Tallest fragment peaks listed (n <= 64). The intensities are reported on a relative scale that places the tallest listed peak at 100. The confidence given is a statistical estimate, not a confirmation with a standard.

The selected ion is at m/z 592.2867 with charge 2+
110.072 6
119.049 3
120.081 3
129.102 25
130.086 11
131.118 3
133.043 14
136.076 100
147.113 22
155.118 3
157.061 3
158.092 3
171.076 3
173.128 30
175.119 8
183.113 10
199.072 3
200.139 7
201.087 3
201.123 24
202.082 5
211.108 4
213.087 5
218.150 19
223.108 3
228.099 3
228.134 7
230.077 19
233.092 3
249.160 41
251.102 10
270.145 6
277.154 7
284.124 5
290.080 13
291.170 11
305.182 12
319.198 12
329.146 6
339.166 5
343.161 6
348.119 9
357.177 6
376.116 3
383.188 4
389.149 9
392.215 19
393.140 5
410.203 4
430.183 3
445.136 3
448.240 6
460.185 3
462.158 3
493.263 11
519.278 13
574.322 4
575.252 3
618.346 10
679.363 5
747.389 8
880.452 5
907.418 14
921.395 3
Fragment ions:
  147.113 y(1)
  218.150 y(2)
  319.198 y(3)
  448.240 y(4)
  519.278 y(5)
  618.346 y(6)
  747.389 y(7)
  907.418 y(8)
  277.154 b(2)
  129.102 y(1)-H2O
  130.086 y(1)-NH3
  200.139 y(2)-H2O
  201.123 y(2)-NH3
  249.160 a(2)
  201.087 int(AE)
  290.080 int(C[+57.0215]E)
  389.149 int(C[+57.0215]EV)
  460.185 int(C[+57.0215]EVA)
  133.043 imm C(cam)
  136.076 imm Y
Best match: YLC[+57.0215]EVAETAK (prob. 99%)
PTMs: carbamidomethylation on C3; Error: -0.2 ppm; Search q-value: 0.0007; Order taken from the database: Y1-L2

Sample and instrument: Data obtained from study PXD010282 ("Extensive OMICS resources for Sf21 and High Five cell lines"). Species in the dataset: Spodoptera frugiperda and Trichoplusia ni. Sample conditions: strain: Sf21; material: cells; extract: tryptic peptides, high pH reversed-phase prefractionated; method: MaxQuant Andromeda peak list, HCD FTMS. Proteins were cut into peptides with trypsin. Charge deconvolution was applied to those fragments whose charge was readable.